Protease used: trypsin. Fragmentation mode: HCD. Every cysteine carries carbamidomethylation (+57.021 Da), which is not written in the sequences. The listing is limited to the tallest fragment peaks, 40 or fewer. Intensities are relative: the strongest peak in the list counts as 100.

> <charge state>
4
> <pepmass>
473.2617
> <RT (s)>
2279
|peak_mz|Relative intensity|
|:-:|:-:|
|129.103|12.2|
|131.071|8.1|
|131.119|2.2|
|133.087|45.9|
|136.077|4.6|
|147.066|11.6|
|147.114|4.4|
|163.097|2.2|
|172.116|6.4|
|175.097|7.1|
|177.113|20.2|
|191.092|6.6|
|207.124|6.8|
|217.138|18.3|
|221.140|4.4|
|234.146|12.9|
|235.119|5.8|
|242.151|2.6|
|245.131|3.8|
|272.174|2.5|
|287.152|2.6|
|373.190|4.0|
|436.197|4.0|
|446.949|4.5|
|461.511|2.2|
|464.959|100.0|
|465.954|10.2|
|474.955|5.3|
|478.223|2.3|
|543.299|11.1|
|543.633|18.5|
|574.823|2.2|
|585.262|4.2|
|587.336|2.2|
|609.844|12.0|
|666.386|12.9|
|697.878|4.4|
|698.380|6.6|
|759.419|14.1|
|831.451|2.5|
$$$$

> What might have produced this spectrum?
1. MLQWLATKSPKKEDSK 99%

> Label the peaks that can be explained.
| m/z | ion |
|---|---|
| 147.114 | y_1 |
| 234.146 | y_2 |
| 478.223 | y_4 |
| 831.451 | y_7 |
| 609.844 | y_11++ |
| 666.386 | y_12++ |
| 759.419 | y_13++ |
| 245.131 | b_2 |
| 373.190 | b_3 |
| 129.103 | y_1-H2O |
| 217.138 | a_2 |

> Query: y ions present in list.
y1, y2, y4, y7, y11, y12 and y13.

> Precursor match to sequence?
By calculation the m/z is 473.2593, which means an error of +5.1 ppm.

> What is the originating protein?
Abasic site processing protein HMCES (HMCES, Q96FZ2), residues 287 to 302.